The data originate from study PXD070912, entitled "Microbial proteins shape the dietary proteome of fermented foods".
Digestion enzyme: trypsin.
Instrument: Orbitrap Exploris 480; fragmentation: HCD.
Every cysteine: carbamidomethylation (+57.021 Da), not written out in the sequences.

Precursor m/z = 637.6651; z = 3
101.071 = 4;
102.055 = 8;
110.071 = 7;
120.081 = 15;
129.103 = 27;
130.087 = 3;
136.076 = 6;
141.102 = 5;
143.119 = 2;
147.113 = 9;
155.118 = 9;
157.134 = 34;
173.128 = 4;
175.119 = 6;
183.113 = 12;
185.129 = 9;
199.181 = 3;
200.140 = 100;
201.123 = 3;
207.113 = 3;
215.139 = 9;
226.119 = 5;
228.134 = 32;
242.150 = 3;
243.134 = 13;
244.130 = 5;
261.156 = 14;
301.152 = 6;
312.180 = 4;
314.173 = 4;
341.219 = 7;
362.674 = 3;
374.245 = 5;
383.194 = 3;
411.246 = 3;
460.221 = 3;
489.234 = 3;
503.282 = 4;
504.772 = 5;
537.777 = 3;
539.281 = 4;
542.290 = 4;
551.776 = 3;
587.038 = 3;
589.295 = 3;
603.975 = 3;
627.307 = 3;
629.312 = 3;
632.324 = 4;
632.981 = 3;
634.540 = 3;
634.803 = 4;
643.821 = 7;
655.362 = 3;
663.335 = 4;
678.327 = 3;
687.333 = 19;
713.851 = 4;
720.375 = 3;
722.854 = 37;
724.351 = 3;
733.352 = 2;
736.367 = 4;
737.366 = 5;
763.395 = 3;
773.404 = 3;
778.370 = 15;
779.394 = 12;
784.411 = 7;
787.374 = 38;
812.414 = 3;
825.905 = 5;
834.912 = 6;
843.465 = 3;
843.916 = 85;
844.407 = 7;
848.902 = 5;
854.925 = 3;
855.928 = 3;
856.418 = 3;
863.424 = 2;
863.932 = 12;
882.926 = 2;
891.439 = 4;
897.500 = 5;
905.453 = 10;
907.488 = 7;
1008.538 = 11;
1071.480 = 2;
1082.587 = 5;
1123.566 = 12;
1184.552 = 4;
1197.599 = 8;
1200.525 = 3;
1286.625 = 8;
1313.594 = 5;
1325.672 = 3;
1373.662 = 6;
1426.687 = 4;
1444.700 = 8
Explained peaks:
175.119,y1 +R
312.180,y2 +H
411.246,y3 +V
542.290,y4 +M
655.362,y5 +L
784.411,y6 +E
897.500,y7 +I
1082.587,y9 +GQ
1197.599,y10 +D
1325.672,y11 +Q
663.335,y11 2+
763.395,y13 2+ +SL
863.932,y16 2+ +GGS
185.129,b2 +AI
242.150,b3 +G
1008.538,y8-NH3
504.772,y8-NH3 2+
854.925,y16-H2O 2+
157.134,a2
101.071,immonium Q
102.055,immonium E
110.071,immonium H
Suggested sequence: AIGGSSLQDGQIELMVHR, 0.99
Modifications: none
Calculated monoisotopic mass: 1909.9680 Da
Explained intensity: 18%
Bonds covered: 13 of 17
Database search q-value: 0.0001
Neutral mass: 1909.973 Da
Order taken from the database: A1-I2, G4-S5, S6-L7, G10-Q11
Likely co-fragmented peptide: NILEASYDTKFEEINK, 3+, precursor 638.65. Ions: y1 147.113, b2 228.134, y2 261.156, b3 341.219, y4 503.282, y5 632.324, y6 779.394, y7 907.488, y9 1123.566, y10 1286.625, y11 1373.662, y12 1444.700